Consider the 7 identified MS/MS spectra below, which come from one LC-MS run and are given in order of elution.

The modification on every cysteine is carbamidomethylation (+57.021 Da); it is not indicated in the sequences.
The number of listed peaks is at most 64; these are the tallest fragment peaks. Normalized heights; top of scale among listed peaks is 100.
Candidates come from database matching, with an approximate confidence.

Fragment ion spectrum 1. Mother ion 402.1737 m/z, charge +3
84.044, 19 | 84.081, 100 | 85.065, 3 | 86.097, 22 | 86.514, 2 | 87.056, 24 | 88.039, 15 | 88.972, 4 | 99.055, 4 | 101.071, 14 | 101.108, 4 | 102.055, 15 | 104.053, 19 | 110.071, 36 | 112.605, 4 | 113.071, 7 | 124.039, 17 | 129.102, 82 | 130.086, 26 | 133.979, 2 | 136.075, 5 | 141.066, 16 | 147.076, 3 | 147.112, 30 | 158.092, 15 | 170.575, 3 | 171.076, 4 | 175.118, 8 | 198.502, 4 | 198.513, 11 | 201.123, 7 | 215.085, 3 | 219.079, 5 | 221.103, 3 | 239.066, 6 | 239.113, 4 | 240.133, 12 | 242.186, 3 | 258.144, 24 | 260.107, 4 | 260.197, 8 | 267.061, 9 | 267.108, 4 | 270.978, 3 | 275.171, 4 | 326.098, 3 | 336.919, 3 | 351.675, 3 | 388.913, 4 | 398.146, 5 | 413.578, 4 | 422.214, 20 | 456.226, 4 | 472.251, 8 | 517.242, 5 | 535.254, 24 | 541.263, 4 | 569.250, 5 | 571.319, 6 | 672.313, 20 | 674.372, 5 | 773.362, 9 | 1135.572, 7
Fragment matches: 147.112 is y1 +K | 275.171 is y2 +Q | 535.254 is y4 +EM | 672.313 is y5 +H | 773.362 is y6 +T | 129.102 is y1-H2O | 130.086 is y1-NH3 | 258.144 is y2-NH3 | 517.242 is y4-H2O | 87.056 is a1 | 158.092 is a2 | 398.146 is internal HEM | 84.044 is imm E-H2O | 84.081 is imm K-NH3 | 88.039 is imm D | 101.071 is imm Q | 101.108 is imm K | 102.055 is imm E | 104.053 is imm M | 110.071 is imm H
Best hit: NADMTHEMQK, probability 99%
Calculated mass: 1203.5012 Da

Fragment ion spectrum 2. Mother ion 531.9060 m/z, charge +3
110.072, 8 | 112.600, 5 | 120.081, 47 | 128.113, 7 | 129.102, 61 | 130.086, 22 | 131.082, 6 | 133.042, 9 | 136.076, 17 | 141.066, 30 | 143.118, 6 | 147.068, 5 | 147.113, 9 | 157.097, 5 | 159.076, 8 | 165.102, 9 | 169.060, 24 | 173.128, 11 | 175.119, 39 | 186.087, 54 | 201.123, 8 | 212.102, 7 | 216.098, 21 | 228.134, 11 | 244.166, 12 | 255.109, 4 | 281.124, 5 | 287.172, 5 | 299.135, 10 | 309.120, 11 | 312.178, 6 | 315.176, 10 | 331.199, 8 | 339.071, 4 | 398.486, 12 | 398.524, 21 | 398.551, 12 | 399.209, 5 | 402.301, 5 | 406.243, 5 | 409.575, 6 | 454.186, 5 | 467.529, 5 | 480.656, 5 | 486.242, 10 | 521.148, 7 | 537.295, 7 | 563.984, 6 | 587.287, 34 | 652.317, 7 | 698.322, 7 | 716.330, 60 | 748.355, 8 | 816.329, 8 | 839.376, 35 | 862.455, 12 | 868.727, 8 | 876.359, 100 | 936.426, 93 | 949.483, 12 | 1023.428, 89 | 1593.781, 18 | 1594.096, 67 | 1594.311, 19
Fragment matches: 175.119 is y1 +R | 312.178 is y2 +H | 399.209 is y3 +S | 486.242 is y4 +S | 587.287 is y5 +T | 716.330 is y6 +E | 876.359 is y7 +C | 1023.428 is y8 +F | 186.087 is b2 +AN | 698.322 is y6-H2O | 169.060 is b2-NH3 | 129.102 is internal GV-CO | 131.082 is internal AS-CO | 141.066 is internal AS-H2O | 157.097 is internal GV | 159.076 is internal AS | 216.098 is internal SAG | 228.134 is internal AGV | 110.072 is imm H | 120.081 is imm F | 133.042 is imm C(cam)
Best hit: ANASAGVFCETSSHR, probability 99%
Calculated mass: 1592.7002 Da

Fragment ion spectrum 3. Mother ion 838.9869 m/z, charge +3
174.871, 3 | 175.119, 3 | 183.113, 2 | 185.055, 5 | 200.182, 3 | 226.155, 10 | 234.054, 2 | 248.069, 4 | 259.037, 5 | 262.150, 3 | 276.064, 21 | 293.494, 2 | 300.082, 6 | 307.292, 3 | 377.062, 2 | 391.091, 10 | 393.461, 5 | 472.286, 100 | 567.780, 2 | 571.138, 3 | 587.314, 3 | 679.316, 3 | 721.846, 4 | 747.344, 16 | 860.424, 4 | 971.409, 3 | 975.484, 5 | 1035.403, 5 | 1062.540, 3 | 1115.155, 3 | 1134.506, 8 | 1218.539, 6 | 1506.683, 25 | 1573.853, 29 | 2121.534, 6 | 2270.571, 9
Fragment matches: 175.119 is y1 +R | 262.150 is y2 +S | 472.286 is y4 +PL | 587.314 is y5 +D | 747.344 is y6 +C | 860.424 is y7 +I | 1134.506 is y9 +CN | 1506.683 is y12 +PKM[+15.9949] | 276.064 is b2 +DC | 391.091 is b3 +D | 248.069 is a2 | 226.155 is internal PK
Best hit: DCDDGSDEDPKM[+15.9949]CNICDPLSR, probability 99%
Calculated mass: 2513.9403 Da

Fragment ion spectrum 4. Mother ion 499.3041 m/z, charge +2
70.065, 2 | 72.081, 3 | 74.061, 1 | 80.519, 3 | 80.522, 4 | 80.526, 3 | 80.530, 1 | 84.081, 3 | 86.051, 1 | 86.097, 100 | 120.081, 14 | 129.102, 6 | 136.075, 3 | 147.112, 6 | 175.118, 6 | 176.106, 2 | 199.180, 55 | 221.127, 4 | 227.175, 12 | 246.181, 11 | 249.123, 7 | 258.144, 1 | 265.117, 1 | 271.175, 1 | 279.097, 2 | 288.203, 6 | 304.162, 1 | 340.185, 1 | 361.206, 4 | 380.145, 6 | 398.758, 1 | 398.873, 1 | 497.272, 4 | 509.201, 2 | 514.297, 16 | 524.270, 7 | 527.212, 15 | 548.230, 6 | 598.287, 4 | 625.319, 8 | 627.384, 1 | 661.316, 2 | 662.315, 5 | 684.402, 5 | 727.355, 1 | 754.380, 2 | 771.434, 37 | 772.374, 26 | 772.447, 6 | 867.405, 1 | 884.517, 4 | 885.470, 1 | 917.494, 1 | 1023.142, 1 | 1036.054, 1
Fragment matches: 175.118 is y1 +R | 288.203 is y2 +L | 514.297 is y4 +PE | 627.384 is y5 +I | 684.402 is y6 +G | 771.434 is y7 +S | 884.517 is y8 +L | 227.175 is b2 +IL | 271.175 is y2-NH3 | 497.272 is y4-NH3 | 199.180 is a2 | 258.144 is internal LSG | 340.185 is internal IPE | 70.065 is imm P | 86.097 is imm L/I
Best hit: ILSGIPELR, probability 99%
Calculated mass: 996.5968 Da
Likely interfering peptide: LIFTYDVK, charge 2, m/z 499.78; its peaks: 147.112 is y1 | 246.181 is y2 | 361.206 is y3 | 524.270 is y4 | 625.319 is y5 | 885.470 is y7

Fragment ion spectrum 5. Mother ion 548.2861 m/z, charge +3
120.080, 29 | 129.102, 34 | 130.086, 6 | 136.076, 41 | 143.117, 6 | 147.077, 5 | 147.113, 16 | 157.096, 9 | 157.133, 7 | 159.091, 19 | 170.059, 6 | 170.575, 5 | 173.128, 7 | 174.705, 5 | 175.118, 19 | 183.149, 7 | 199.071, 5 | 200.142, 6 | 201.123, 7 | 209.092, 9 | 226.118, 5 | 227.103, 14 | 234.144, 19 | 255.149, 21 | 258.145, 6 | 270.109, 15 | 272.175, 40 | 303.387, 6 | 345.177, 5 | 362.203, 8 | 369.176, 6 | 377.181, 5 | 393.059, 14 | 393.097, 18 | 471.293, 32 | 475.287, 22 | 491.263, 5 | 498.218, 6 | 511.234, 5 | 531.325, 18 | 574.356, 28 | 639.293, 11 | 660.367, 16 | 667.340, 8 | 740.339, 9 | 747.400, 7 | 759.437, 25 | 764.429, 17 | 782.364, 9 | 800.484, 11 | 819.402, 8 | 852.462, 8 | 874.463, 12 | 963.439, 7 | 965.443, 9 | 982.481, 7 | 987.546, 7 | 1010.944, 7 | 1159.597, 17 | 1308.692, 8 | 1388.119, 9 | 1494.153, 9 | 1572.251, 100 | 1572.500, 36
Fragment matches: 175.118 is y1 +R | 531.325 is y4 +IKD | 660.367 is y5 +E | 759.437 is y6 +V | 874.463 is y7 +D | 987.546 is y8 +L | 1159.597 is y10 +GD | 272.175 is a2 | 159.091 is imm W
Best hit: WISPGDLDVEIKDR, probability 99%
Calculated mass: 1641.8362 Da

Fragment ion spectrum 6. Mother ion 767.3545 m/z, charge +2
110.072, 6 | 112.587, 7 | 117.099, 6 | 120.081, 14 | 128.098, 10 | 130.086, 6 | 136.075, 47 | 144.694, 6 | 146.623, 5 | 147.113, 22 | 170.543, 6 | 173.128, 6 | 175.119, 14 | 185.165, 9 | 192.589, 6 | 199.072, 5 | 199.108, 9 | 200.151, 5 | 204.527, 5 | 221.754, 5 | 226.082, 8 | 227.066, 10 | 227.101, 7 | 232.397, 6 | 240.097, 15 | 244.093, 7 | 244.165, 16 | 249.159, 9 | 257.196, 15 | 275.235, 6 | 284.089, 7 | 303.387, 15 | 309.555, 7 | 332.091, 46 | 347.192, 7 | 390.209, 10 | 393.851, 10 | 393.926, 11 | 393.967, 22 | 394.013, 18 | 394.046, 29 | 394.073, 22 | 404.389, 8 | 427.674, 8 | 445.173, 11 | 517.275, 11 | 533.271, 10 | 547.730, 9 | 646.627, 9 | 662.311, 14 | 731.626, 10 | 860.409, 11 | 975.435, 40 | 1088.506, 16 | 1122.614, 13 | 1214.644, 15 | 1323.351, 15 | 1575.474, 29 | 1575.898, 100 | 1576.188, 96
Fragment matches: 147.113 is y1 +K | 347.192 is y3 +AE | 533.271 is y4 +W | 662.311 is y5 +E | 244.093 is b2 +QD | 130.086 is y1-NH3 | 226.082 is b2-H2O | 227.066 is b2-NH3
Best hit: QDEASELVEWAEK, probability 90%
Calculated mass: 1532.6995 Da

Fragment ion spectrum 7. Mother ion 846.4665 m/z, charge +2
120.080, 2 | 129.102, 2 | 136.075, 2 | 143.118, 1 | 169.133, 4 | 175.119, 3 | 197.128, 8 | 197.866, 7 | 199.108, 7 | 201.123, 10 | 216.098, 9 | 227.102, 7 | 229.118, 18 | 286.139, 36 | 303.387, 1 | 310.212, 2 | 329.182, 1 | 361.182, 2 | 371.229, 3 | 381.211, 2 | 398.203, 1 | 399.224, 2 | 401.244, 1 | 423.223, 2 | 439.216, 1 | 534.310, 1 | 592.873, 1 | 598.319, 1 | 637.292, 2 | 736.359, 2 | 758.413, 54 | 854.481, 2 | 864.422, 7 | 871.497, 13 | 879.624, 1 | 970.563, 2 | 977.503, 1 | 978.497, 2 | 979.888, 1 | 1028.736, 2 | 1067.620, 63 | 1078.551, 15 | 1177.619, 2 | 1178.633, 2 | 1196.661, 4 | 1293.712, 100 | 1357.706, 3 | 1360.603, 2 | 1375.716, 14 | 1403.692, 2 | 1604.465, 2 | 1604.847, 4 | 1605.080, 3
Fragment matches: 175.119 is y1 +R | 758.413 is y7 | 871.497 is y8 +L | 970.563 is y9 +V | 1067.620 is y10 +P | 534.310 is y10^2+ | 1196.661 is y11 +E | 1293.712 is y12 +P | 229.118 is b2 +DL | 286.139 is b3 +G | 399.224 is b4 +L | 381.211 is b4-H2O | 201.123 is a2 | 371.229 is a4 | 169.133 is internal PV-CO | 197.128 is internal PV | 199.108 is internal PE-CO | 227.102 is internal PE | 310.212 is internal PVL | 423.223 is internal PEPV
Best hit: DLGLPEPVLPQASSIR, probability 99%
Calculated mass: 1690.9254 Da
Likely interfering peptide: SQIFSTAADNQPTVTIQVFEGER, charge 3, m/z 846.75; its peaks: 216.098 is b2 | 329.182 is b3 | 361.182 is y3 | 637.292 is y5 | 736.359 is y6 | 864.422 is y7 | 977.503 is y8 | 1078.551 is y9 | 1177.619 is y10 | 1375.716 is y12

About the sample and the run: Source species: Schistosoma mansoni. Reanalysis of shotgun proteomics data from dissected esophageal fragments of adult Schistosoma mansoni worms, aimed at characterising esophageal gland proteins (such as MEG proteins) as potential vaccine antigens. The original design compared esophageal fragments with the posterior male body as a reference proteome. Experimental condition: material: esophageal fragment of adult worm; time: adult, 45 days after mouse infection. Digested with trypsin. Instrument of acquisition: Q Exactive HF.